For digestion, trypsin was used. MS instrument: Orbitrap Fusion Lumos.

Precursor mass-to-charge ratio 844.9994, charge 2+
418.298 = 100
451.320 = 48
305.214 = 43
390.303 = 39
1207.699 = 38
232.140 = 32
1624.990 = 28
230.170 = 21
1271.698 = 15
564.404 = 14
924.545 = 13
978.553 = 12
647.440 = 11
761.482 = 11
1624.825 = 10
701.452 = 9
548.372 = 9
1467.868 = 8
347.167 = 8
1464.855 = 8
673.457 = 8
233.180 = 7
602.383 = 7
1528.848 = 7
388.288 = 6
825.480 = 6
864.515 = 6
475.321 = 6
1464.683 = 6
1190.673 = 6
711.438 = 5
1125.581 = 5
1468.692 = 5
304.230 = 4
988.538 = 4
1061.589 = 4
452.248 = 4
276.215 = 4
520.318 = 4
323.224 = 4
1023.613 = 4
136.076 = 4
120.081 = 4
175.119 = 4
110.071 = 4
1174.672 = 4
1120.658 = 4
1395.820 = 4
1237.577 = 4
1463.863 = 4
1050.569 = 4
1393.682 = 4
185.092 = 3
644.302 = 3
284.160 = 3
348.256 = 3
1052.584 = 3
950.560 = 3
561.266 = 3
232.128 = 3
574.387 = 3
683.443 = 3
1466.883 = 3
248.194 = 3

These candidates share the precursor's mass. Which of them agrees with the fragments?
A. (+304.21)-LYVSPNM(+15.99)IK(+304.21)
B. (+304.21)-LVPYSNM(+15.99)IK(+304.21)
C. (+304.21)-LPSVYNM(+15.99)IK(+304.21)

The answer is (+304.21)-LPSVYNM(+15.99)IK(+304.21), option C.

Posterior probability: 99%
Labelled peaks: y1 +K(+304.21) = 451.320, y2 +I = 564.404, y3 +M(+15.99) = 711.438, y4 +N = 825.480, y5 +Y = 988.538, y8 +PSV = 1271.698, b1 +(+304.21)-L = 418.298, b3 +PS = 602.383, b4 +V = 701.452, b5 +Y = 864.515, b6 +N = 978.553, y3-CH4SO = 647.440, y4-CH4SO = 761.482, y5-CH4SO = 924.545, y6-CH4SO = 1023.613, y8-CH4SO = 1207.699, b4-H2O = 683.443, b7-CH4SO = 1061.589, b8-CH4SO = 1174.672, a1 = 390.303, a3 = 574.387, a4 = 673.457, a6 = 950.560, internal PS = 185.092, internal PSV = 284.160, internal PSVYN = 561.266, immonium Y = 136.076, whole tag = 305.214